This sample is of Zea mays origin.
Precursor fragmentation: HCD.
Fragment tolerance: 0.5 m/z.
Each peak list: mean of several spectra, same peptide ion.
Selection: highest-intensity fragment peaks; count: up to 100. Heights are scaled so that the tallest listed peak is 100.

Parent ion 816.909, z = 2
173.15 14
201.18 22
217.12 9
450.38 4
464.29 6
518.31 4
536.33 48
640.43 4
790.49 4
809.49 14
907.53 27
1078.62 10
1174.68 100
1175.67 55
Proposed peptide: LSEEPGLVNASPYEK (0.90)
Modifications: none
Formula: C72H113N17O26
Theoretical neutral mass: 1631.8043 Da
Ions assigned: 536.33 is y(4)+ | 907.53 is y(8)+ | 1174.68 is y(11)+ +PGL | 201.18 is b(2)+ +LS | 518.31 is y(4)-H2O+ | 790.49 is y(7)-H2O+ | 173.15 is a(2)+ | 1175.67 is y(11)+ iso1